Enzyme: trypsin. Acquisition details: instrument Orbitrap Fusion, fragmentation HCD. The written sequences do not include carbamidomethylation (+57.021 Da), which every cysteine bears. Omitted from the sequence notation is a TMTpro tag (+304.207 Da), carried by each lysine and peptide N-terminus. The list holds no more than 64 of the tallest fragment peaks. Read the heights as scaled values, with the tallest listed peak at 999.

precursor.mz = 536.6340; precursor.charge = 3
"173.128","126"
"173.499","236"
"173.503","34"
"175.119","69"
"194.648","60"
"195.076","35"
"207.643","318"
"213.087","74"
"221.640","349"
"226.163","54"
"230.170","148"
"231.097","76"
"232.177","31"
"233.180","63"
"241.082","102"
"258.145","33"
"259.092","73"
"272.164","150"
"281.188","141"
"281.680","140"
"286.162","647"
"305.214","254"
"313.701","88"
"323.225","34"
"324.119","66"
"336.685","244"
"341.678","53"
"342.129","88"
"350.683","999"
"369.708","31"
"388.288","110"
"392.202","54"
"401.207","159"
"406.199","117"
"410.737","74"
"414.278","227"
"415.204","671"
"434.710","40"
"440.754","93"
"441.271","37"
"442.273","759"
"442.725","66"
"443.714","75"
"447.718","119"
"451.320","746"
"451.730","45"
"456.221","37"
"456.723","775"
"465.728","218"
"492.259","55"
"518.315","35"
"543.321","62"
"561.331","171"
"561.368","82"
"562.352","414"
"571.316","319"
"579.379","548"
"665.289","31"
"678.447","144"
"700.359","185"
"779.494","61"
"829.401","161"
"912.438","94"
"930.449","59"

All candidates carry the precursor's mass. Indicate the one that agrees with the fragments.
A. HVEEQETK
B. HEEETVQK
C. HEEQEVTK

Which one? B, HEEETVQK. Matching b and y ions: 4 for A, 15 for B and 8 for C.

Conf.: confident, 99%
Ion assignments: 350.683: b3++, 456.723: b5-H2O++, 442.273: b1, 451.320: y1, 415.204: b4++, 286.162: b2++, 579.379: y2, 562.352: y2-NH3, 221.640: b1++, 571.316: b2, 305.214: tag ion, 414.278: a1, 465.728: b5++, 700.359: b3, 829.401: b4, 678.447: y3, 281.680: y2-NH3++, 406.199: b4-H2O++, 241.082: internal-EE-H2O, 912.438: b5-H2O, 561.368: y2-H2O, 231.097: internal-ET, 213.087: internal-ET-H2O, 259.092: internal-EE, 543.321: a2, 779.494: y4, 930.449: b5, 226.163: y1++, 341.678: b3-H2O++